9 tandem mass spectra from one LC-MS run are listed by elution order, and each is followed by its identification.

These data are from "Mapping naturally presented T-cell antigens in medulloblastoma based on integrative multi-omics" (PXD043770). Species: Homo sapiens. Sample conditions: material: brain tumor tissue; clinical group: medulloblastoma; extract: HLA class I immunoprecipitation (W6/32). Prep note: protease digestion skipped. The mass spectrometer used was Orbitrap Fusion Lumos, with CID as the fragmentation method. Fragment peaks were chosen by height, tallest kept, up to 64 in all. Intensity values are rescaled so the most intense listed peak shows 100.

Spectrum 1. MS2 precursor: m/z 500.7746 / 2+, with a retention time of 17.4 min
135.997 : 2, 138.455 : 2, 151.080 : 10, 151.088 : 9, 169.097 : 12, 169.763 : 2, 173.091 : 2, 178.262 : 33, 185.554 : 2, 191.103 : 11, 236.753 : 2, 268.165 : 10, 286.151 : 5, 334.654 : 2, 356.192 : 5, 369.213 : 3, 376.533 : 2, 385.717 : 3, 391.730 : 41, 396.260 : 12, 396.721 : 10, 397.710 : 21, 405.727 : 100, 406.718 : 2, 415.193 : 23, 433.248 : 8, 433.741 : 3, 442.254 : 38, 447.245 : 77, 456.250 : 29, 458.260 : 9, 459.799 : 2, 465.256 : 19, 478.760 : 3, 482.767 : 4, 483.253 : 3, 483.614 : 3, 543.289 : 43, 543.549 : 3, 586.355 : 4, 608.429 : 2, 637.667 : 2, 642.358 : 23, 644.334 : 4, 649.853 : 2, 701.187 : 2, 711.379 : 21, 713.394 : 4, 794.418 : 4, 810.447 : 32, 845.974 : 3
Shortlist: {"REEKPAVTA": "99%"}
Monoisotopic mass: 999.5349 Da
Mass error: -0.3 ppm
Protein match: Alpha-crystallin B chain (CRYAB, P02511)
Precursor neutral mass: 999.535 Da
Explained peaks: 405.727 b7++, 447.245 b8-H2O++, 543.289 b4, 810.447 b7, 456.250 b8++, 415.193 b3, 711.379 b6, 396.260 int(KPAV), 169.097 int(PA), 191.103 y2, 268.165 int(PAV), 396.721 b7-H2O++, 458.260 y5, 286.151 b2, 356.192 b6++, 586.355 y6, 369.213 int(PAVT), 173.091 y2-H2O

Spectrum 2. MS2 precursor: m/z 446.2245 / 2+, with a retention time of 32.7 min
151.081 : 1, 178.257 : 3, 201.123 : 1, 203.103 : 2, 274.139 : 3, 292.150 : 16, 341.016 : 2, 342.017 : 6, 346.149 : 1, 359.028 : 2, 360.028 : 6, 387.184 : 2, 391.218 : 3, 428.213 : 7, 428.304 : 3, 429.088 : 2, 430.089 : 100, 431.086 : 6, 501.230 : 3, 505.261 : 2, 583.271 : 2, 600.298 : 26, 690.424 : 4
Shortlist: {"GEVTNVTTA": "90%"}
Monoisotopic mass: 890.4345 Da
Mass error: -0.1 ppm
Protein match: Nuclear receptor-binding protein (NRBP1, Q9UHY1)
Precursor neutral mass: 890.434 Da
Explained peaks: 600.298 b6, 292.150 y3, 274.139 y3-H2O, 501.230 b5, 391.218 y4, 505.261 y5, 387.184 b4, 583.271 b6-NH3

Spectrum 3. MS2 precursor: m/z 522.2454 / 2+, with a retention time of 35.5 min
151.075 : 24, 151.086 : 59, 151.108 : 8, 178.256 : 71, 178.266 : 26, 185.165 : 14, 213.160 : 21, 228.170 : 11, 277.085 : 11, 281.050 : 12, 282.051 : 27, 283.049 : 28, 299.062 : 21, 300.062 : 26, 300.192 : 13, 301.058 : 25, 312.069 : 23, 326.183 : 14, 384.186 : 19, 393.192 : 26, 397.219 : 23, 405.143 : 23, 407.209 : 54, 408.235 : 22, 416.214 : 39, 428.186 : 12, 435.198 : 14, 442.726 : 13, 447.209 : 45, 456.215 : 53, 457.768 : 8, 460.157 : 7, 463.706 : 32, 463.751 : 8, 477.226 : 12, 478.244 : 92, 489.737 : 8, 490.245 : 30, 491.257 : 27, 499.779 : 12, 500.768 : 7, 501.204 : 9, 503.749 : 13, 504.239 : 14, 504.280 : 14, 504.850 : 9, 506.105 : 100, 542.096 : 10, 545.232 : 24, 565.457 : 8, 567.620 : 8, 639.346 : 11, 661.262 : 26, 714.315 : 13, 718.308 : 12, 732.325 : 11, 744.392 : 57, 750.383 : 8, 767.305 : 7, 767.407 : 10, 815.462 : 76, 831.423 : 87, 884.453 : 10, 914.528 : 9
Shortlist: {"M(ox)EQELAHAV": "90%"}
Monoisotopic mass: 1042.4753 Da
Mass error: +0.9 ppm
Protein match: Diacylglycerol kinase delta (DGKD, Q16760)
Precursor neutral mass: 1042.476 Da
Explained peaks: 463.706 b8++, 490.245 p-CH4SO++, 405.143 b3, 397.219 y4, 326.183 y3, 718.308 b6, 428.186 b7++, 639.346 y6, 277.085 b2, 767.407 y7, 750.383 y7-NH3

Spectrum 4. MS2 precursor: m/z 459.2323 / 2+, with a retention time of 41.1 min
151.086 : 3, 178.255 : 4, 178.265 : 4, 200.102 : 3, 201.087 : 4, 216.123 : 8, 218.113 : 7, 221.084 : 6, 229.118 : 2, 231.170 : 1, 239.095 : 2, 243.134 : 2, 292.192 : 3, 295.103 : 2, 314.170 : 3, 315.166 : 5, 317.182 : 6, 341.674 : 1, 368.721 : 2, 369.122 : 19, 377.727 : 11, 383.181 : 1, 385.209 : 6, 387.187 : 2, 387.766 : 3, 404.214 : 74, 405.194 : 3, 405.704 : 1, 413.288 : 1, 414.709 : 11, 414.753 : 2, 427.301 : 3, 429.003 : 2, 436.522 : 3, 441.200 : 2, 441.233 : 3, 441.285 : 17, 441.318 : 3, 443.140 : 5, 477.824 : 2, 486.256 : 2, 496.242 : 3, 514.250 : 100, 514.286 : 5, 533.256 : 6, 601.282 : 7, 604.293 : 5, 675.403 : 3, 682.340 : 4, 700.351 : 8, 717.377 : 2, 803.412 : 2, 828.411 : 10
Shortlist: {"AEIAESVQA": "99%"}
Monoisotopic mass: 916.4502 Da
Mass error: -0.1 ppm
Protein match: Alpha- and gamma-adaptin-binding protein p34 (AAGAB, Q6PD74)
Precursor neutral mass: 916.450 Da
Explained peaks: 514.250 b5, 404.214 y4, 828.411 b8, 700.351 b7, 218.113 y2, 601.282 b6, 533.256 y5, 385.209 b4, 317.182 y3, 315.166 int(SVQ), 604.293 y6, 201.087 b2, 682.340 b7-H2O, 314.170 b3, 200.102 y2-H2O, 496.242 b5-H2O, 717.377 y7, 387.187 y4-NH3, 486.256 a5, 243.134 int(EI)

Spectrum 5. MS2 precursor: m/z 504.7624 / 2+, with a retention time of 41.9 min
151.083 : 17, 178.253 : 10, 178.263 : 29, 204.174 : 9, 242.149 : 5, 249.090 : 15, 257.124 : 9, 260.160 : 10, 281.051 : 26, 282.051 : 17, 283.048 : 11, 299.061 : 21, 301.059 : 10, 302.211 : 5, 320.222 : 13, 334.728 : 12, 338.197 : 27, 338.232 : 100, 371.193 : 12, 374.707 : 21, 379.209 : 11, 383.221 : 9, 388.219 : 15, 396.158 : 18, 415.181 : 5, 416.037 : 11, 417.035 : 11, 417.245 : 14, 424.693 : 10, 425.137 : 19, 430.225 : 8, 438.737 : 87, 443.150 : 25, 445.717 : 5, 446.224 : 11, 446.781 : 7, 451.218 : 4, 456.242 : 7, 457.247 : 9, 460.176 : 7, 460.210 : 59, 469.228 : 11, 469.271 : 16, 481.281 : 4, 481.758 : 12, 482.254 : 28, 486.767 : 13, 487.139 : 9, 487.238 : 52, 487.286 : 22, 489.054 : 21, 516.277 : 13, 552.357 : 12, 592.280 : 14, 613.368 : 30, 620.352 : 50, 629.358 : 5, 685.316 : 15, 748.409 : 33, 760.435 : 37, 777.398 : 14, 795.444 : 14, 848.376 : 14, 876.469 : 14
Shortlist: {"TM(ox)FPVGKNV": "90%"}
Monoisotopic mass: 1007.5110 Da
Mass error: -0.7 ppm
Protein match: Complement component C7 (C7, P10643)
Precursor neutral mass: 1007.510 Da
Explained peaks: 760.435 y7, 613.368 y6, 396.158 b3, 249.090 b2, 592.280 b5, 417.245 y4, 777.398 b7, 446.224 b8++

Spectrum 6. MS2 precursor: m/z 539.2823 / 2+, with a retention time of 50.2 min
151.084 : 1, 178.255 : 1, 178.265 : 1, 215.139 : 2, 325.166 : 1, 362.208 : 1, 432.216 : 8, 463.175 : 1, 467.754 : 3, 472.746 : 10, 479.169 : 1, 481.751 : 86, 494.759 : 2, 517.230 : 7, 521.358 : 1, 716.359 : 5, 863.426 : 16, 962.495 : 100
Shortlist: {"RETETVFVP": "90%"}
Monoisotopic mass: 1076.5502 Da
Mass error: -0.2 ppm
Protein match: Protein transport protein Sec24C (SEC24C, P53992)
Precursor neutral mass: 1076.550 Da
Explained peaks: 962.495 b8, 481.751 b8++, 863.426 b7, 472.746 b8-H2O++, 432.216 b7++, 716.359 b6, 215.139 y2, 362.208 y3

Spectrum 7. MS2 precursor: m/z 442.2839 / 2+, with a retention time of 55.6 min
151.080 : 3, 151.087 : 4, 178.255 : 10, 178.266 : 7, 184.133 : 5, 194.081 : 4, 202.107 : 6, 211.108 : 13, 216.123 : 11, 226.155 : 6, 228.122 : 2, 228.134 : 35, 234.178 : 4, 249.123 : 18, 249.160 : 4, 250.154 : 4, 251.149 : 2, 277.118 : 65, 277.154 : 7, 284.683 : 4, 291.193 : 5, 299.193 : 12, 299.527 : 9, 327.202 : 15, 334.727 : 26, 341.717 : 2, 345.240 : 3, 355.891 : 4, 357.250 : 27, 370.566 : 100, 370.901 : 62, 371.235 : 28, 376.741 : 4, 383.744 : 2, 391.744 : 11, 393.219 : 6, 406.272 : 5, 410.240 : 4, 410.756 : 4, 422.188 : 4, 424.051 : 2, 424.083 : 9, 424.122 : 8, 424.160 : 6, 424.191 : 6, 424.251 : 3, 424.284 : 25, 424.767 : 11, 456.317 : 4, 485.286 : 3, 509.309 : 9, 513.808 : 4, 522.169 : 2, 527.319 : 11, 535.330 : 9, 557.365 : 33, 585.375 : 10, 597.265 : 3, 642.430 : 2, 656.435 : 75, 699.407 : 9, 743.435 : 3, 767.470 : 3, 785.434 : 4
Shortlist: {"VQVTVPKI": "99%"}
Monoisotopic mass: 882.5539 Da
Mass error: -0.7 ppm
Protein match: Alpha-2-macroglobulin (A2M, P01023)
Precursor neutral mass: 882.553 Da
Explained peaks: 656.435 y6, 228.134 b2, 557.365 y5, 357.250 y3, 327.202 b3, 211.108 b2-NH3, 527.319 b5, 509.309 b5-H2O, 376.741 b7++, 410.240 b4-H2O, 456.317 y4, 767.470 y7-NH3, 383.744 y7-H2O++

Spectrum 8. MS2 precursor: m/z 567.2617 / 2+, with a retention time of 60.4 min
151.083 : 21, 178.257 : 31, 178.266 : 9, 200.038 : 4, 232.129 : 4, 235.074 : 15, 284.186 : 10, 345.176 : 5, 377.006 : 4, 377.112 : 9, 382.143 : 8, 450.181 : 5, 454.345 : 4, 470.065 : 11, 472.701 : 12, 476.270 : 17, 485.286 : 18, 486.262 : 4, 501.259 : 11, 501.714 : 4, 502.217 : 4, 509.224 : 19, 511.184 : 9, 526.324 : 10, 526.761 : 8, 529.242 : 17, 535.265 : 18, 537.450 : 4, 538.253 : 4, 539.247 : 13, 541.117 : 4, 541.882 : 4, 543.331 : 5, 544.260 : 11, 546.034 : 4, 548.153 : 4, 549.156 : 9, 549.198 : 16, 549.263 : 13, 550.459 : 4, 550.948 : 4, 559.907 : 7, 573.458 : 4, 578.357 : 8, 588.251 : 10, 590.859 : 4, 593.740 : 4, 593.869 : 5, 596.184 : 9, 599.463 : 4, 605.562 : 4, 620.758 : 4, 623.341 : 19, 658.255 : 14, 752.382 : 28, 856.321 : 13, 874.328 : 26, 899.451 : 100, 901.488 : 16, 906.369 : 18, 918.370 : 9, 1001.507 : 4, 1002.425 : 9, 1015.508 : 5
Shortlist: {"SM(ox)FEFSEKL": "99%"}
Monoisotopic mass: 1132.5111 Da
Mass error: -2.0 ppm
Protein match: Nuclear receptor subfamily 1 group D member 2 (NR1D2, Q14995)
Precursor neutral mass: 1132.509 Da
Explained peaks: 899.451 y7, 752.382 y6, 874.328 b7, 623.341 y5, 535.265 p-CH4SO++, 476.270 y4, 235.074 b2, 658.255 b5, 856.321 b7-H2O, 511.184 b4, 1002.425 b8, 382.143 b3, 345.176 int(SEK), 502.217 b8++ iso1, 501.714 b8++

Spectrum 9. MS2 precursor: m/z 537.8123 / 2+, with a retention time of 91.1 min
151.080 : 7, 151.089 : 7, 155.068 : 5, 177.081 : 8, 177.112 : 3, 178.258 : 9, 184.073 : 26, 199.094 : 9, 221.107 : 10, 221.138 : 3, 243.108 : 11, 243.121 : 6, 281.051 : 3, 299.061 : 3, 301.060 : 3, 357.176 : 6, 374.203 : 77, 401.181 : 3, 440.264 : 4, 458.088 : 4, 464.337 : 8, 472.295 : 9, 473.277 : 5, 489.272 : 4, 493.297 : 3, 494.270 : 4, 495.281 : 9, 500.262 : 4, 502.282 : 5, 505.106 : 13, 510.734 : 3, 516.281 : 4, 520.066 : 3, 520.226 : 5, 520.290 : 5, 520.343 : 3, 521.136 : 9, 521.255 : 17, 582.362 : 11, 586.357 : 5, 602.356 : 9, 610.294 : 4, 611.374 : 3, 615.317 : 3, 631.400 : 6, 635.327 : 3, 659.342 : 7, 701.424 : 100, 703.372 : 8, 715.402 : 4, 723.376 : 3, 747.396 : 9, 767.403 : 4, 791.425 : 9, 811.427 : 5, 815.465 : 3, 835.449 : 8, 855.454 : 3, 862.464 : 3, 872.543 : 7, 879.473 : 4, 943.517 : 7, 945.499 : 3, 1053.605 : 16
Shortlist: {"LVFELVNQL": "95%", "IFVELVNALG": "5%"}
The fragments do not clearly separate these candidates.
Monoisotopic mass: 1073.6121 Da
Mass error: -1.9 ppm
Protein match: Protein mono-ADP-ribosyltransferase TIPARP (TIPARP, Q7Z3E1)
Precursor neutral mass: 1073.610 Da
Explained peaks (first sequence): 701.424 b6, 374.203 y3, 602.356 b5, 943.517 b8, 357.176 y3-NH3, 473.277 y4, 586.357 y5, 489.272 b4, 715.402 y6, 815.465 b7, 862.464 y7